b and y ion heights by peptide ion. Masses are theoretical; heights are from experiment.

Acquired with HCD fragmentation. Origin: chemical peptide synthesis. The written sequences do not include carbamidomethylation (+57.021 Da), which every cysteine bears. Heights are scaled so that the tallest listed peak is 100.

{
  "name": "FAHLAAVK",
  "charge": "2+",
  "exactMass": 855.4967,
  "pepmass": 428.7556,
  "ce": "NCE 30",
  "data": [[147.113, 64, "y1"], [219.113, 8, "b2"], [246.181, 17, "y2"], [317.218, 8, "y3"], [319.703, 100, "y6 2+"], [355.221, 35, "y7 2+"], [356.172, 40, "b3"], [388.255, 28, "y4"], [469.256, 13, "b4"], [501.340, 37, "y5"], [540.293, 22, "b5"], [611.330, 40, "b6"], [638.398, 27, "y6"], [709.436, 8, "y7"], [710.398, 12, "b7"]]
}

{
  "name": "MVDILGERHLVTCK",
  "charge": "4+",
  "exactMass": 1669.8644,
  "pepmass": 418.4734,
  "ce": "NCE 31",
  "data": [[147.113, 13, "y1"], [231.116, 7, "b2"], [307.143, 23, "y2"], [346.143, 7, "b3"], [404.889, 8, "y10 3+"], [408.191, 37, "y3"], [442.583, 6, "y11 3+"], [457.255, 6, "y7 2+"], [480.926, 7, "y12 3+"], [507.260, 15, "y4"], [513.949, 5, "y13 3+"], [521.777, 4, "y8 2+"], [526.271, 1, "b9 2+"], [550.287, 84, "y9 2+"], [606.830, 100, "y10 2+"], [620.344, 6, "y5"], [663.372, 26, "y11 2+"], [720.885, 39, "y12 2+"], [757.403, 3, "y6"], [914.476, 1, "b8"], [1099.568, 2, "y9"]]
}

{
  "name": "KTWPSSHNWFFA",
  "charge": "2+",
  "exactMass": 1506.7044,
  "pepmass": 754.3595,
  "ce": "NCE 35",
  "data": [[230.150, 20, "b2"], [237.123, 41, "y2"], [384.192, 4, "y3"], [412.706, 28, "b7 2+"], [416.229, 18, "b3"], [469.728, 100, "b8 2+"], [562.767, 30, "b9 2+"], [600.314, 4, "b5"], [636.301, 10, "b10 2+"], [687.346, 7, "b6"], [690.312, 5, "y11 2+"], [821.373, 5, "y6"], [824.405, 17, "b7"], [908.405, 2, "y7"], [938.448, 26, "b8"], [995.437, 2, "y8"], [1092.490, 15, "y9"], [1124.527, 6, "b9"], [1271.596, 2, "b10"], [1278.569, 4, "y10"]]
}

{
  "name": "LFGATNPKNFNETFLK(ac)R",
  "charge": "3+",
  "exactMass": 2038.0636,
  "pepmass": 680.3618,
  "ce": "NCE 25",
  "data": [[175.119, 2, "y1"], [261.160, 10, "b2"], [318.181, 5, "b3"], [345.224, 2, "y2"], [389.218, 2, "b4"], [458.309, 5, "y3"], [602.809, 2, "b11 2+"], [604.309, 2, "b6"], [605.377, 7, "y4"], [667.330, 2, "b12 2+"], [706.425, 9, "y5"], [717.854, 2, "b13 2+"], [718.388, 16, "y11 2+"], [775.410, 8, "y12 2+"], [825.934, 15, "y13 2+"], [835.467, 5, "y6"], [861.452, 6, "y14 2+"], [889.963, 100, "y15 2+"], [949.510, 3, "y7"], [963.497, 19, "y16 2+"], [1210.621, 2, "y9"]]
}

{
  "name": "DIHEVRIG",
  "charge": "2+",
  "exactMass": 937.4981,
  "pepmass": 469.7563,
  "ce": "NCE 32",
  "data": [[229.118, 1, "b2"], [345.224, 4, "y3"], [355.701, 100, "y6 2+"], [366.177, 11, "b3"], [375.698, 4, "b6 2+"], [412.243, 6, "y7 2+"], [444.293, 29, "y4"], [495.220, 3, "b4"], [573.336, 54, "y5"], [710.394, 34, "y6"]]
}

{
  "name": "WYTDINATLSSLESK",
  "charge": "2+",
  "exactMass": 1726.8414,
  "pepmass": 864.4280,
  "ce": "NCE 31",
  "data": [[147.113, 7, "y1"], [234.145, 27, "y2"], [350.150, 34, "b2"], [363.187, 11, "y3"], [382.213, 4, "y7 2+"], [451.198, 14, "b3"], [476.271, 13, "y4"], [563.304, 23, "y5"], [566.225, 23, "b4"], [650.336, 44, "y6"], [679.309, 7, "b5"], [763.420, 31, "y7"], [864.467, 100, "y8"], [935.504, 39, "y9"], [1049.547, 100, "y10"], [1162.631, 30, "y11"], [1277.658, 29, "y12"], [1378.706, 87, "y13"], [1541.769, 10, "y14"]]
}

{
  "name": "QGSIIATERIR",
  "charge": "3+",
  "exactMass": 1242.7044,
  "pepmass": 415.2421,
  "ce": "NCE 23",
  "data": [[175.119, 2, "y1"], [186.087, 1, "b2"], [222.656, 2, "y3 2+"], [287.177, 1, "y4 2+"], [288.203, 1, "y2"], [337.701, 7, "y5 2+"], [373.219, 78, "y6 2+"], [429.761, 100, "y7 2+"], [486.303, 11, "y8 2+"], [529.819, 16, "y9 2+"], [558.330, 16, "y10 2+"]]
}

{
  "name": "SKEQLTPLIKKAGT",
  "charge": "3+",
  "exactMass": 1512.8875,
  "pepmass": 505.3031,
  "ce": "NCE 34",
  "data": [[120.066, 15, "y1"], [177.087, 5, "y2"], [216.134, 68, "b2"], [237.121, 4, "b4 2+"], [252.661, 3, "y5 2+"], [293.663, 5, "b5 2+"], [309.203, 14, "y6 2+"], [344.187, 30, "b6 2+"], [345.177, 21, "b3"], [365.745, 8, "y7 2+"], [376.219, 46, "y4"], [392.714, 10, "b7 2+"], [414.271, 100, "y8 2+"], [464.795, 15, "y9 2+"], [473.235, 17, "b4"], [504.314, 48, "y5"], [521.337, 4, "y10 2+"], [585.366, 5, "y11 2+"], [586.320, 13, "b5"], [617.398, 35, "y6"], [649.888, 15, "y12 2+"], [687.367, 13, "b6"], [730.482, 11, "y7"], [827.535, 44, "y8"], [897.504, 5, "b8"], [928.583, 8, "y9"], [1041.667, 4, "y10"]]
}

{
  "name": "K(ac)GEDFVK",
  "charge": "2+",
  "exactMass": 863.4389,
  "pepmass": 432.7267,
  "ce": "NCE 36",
  "data": [[147.113, 100, "y1"], [228.134, 43, "b2"], [246.181, 52, "y2"], [357.177, 38, "b3"], [393.250, 30, "y3"], [472.204, 63, "b4"], [508.277, 19, "y4"], [637.319, 11, "y5"], [694.341, 81, "y6"]]
}

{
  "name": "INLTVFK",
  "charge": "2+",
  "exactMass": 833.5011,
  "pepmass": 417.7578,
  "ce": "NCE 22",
  "data": [[147.113, 8, "y1"], [228.134, 42, "b2"], [294.181, 14, "y2"], [341.218, 4, "b3"], [393.250, 12, "y3"], [494.297, 25, "y4"], [607.381, 79, "y5"], [721.424, 100, "y6"]]
}